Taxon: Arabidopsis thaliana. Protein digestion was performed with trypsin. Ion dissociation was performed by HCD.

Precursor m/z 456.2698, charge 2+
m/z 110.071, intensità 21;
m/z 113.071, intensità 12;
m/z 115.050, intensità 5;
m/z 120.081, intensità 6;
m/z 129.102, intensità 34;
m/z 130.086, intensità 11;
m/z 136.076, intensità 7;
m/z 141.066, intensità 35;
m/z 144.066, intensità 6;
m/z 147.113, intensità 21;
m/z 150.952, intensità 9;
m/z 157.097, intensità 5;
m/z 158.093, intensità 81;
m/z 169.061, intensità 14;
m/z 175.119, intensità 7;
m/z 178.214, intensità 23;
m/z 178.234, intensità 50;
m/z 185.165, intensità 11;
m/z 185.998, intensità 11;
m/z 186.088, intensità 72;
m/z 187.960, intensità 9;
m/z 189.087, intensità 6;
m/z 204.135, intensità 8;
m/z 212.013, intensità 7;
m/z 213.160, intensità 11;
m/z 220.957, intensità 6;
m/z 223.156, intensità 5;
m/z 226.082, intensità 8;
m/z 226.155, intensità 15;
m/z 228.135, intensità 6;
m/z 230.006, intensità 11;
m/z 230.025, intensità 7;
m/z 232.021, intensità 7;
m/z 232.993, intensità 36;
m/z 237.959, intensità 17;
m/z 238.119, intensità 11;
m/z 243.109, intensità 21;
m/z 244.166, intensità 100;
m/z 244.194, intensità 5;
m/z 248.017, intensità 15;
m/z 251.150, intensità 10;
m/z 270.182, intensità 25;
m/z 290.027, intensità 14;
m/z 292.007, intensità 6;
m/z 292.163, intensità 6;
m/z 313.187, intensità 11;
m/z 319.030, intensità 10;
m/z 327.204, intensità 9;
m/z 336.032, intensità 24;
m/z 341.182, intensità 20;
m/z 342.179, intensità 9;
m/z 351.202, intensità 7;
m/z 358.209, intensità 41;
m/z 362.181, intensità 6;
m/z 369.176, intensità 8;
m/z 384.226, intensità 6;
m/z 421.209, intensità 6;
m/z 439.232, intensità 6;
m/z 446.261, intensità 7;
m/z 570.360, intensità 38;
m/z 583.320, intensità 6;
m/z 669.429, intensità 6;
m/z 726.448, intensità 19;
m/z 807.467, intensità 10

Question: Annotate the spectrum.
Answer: 147.113 (y(1)), 244.166 (y(2)), 358.209 (y(3)), 570.360 (y(5)), 669.429 (y(6)), 726.448 (y(7)), 186.088 (b(2)), 243.109 (b(3)), 342.179 (b(4)), 129.102 (y(1)-H2O), 130.086 (y(1)-NH3), 226.155 (y(2)-H2O), 341.182 (y(3)-NH3), 169.061 (b(2)-NH3), 226.082 (b(3)-NH3), 158.093 (a(2)), 157.097 (int. GV), 185.165 (int. VI-CO), 213.160 (int. VI), 228.135 (int. AGV), 270.182 (int. GVI), 327.204 (int. IVN)

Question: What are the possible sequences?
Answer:
1. NAGVIVNPK - firm

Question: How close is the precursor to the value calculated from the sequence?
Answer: Calculated m/z: 456.2691; error: +1.6 ppm.

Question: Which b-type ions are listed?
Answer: b2, b3 and b4.